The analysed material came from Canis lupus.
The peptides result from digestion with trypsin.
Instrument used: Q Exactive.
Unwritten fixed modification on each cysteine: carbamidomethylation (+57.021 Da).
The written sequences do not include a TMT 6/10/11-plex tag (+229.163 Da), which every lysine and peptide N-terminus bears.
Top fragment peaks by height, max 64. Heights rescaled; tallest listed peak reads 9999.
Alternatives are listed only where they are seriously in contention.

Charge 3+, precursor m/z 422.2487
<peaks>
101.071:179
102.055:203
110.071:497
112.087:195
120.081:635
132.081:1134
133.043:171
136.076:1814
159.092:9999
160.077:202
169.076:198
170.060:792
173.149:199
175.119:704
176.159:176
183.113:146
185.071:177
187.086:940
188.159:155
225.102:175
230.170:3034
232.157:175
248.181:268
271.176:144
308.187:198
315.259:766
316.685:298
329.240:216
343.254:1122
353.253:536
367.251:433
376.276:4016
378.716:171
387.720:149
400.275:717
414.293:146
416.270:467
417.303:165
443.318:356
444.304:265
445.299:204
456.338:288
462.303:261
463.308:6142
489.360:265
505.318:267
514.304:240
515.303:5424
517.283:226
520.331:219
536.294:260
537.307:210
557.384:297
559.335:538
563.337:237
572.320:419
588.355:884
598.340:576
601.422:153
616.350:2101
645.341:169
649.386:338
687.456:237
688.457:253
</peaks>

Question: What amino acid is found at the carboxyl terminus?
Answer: K = lysine.

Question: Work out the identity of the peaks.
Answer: 159.092 (Imm-W) | 230.170 (tag ion) | 232.157 (y2(2+)) | 315.259 (a1) | 316.685 (y3-17(2+)) | 343.254 (b1) | 376.276 (y1) | 400.275 (b2) | 445.299 (y2-18) | 463.308 (y2) | 515.303 (b3) | 588.355 (a4) | 598.340 (b4-18) | 616.350 (b4) | 649.386 (y3)

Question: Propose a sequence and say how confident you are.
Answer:
1. IGDTWSK - confident

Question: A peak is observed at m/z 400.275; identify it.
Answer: m/z 400.275 is b2: the first 2 residues (IG), charge 1+.

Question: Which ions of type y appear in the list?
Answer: y1, y2 and y3.